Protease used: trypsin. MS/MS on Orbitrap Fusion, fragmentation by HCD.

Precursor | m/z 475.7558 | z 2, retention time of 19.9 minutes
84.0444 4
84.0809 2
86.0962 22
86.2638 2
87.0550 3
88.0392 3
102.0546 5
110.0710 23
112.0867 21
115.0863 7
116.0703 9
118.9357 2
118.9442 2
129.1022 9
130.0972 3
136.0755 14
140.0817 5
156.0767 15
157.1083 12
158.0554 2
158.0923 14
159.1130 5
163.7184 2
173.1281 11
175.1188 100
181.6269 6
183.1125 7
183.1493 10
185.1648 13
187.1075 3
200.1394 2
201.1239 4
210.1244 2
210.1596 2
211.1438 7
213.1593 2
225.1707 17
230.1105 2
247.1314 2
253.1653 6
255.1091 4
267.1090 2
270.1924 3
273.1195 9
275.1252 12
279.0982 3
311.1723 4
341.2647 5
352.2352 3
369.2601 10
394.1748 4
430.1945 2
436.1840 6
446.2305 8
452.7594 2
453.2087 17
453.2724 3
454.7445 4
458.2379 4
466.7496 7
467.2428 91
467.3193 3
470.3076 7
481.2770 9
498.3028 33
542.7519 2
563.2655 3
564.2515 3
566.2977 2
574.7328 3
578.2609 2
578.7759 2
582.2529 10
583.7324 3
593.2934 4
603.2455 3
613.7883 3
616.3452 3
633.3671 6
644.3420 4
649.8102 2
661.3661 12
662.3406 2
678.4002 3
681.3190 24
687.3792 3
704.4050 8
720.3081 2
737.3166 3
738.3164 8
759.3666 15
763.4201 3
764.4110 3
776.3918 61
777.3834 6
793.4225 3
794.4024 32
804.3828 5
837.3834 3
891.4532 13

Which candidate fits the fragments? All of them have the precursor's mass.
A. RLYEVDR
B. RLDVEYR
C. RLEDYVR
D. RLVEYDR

Best fit: D
Matches among the b and y ions: 6 for A, 6 for B, 5 for C and 10 for D.

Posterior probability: 0.99
Assignments: 84.0444 imm E-H2O, 86.0962 imm L/I, 88.0392 imm D, 102.0546 imm E, 112.0867 imm R-NH3, 136.0755 imm Y, 157.1083 y1-H2O, 158.0923 y1-NH3, 175.1188 y1, 185.1648 LV-CO internal, 213.1593 LV internal, 253.1653 b2-NH3, 270.1924 b2, 273.1195 y2-NH3, 279.0982 YD internal, 341.2647 a3, 352.2352 b3-NH3, 369.2601 b3, 436.1840 y3-NH3, 453.2087 y3, 466.7496 p-H2O²⁺, 467.2428 p-NH3²⁺, 470.3076 a4, 481.2770 b4-NH3, 498.3028 b4, 582.2529 y4, 633.3671 a5, 644.3420 b5-NH3, 661.3661 b5, 681.3190 y5, 759.3666 b6-NH3, 776.3918 b6, 777.3834 y6-NH3, 794.4024 y6